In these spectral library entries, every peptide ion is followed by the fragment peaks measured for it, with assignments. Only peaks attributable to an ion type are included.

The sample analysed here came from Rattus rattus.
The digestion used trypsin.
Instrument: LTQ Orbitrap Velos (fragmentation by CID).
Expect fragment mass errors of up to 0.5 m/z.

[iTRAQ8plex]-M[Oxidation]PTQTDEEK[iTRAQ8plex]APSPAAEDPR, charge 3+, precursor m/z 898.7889
272.23 26 y2
452.28 9 b1
842.49 3 y8
843.33 2 y8 13C
850.89 2 y13++
939.63 6 y9
940.55 3 y9 13C
970.76 2 b12++
994.61 6 b6
995.62 2 b6 13C
1010.59 2 y10
1122.01 12 y18++
1154.70 3 b16++
1212.35 100 b17++
1684.87 3 b9
1755.97 2 b10
Chance of being right: 99%

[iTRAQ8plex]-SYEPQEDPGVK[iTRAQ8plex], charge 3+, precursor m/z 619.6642
226.17 6 y1++
352.94 64 y4++
392.43 3 b1
410.48 7 y5++
451.40 100 y1
452.37 14 y1 13C
455.50 4 b5++
474.92 2 y6++
519.92 11 b6++
550.42 18 y2
551.50 3 y2 13C
555.32 15 b2
556.31 3 b2 13C
577.49 16 b7++
587.51 28 y8++
625.76 4 b8++
645.52 10 b9-H2O++
652.10 3 y9++
654.54 34 b9++
684.46 64 b3
685.42 16 b3 13C
819.67 13 y5
820.58 6 y5 13C
909.55 10 b5
910.54 4 b5 13C
948.61 4 y6
1038.52 9 b6
1039.54 4 b6 13C
1153.58 35 b7
1154.56 19 b7 13C
1307.56 2 b9
Chance of being right: 99%

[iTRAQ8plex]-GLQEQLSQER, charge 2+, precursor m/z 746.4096
362.33 92 b1
447.36 48 a2
475.37 62 b2
519.26 58 y4
603.40 100 b3
632.39 59 y5
760.50 85 y6
761.47 25 y6 13C
860.59 79 b5
861.59 23 b5 13C
871.57 24 y7-H2O
872.60 24 y7-NH3
889.51 96 y7
890.58 30 y7 13C
973.61 45 b6
974.60 26 b6 13C
1000.51 36 y8-NH3
1017.55 92 y8
1018.52 40 y8 13C
1130.62 47 y9
1131.65 29 y9 13C
1170.63 31 b8-H2O
1317.67 36 b9
Chance of being right: 99%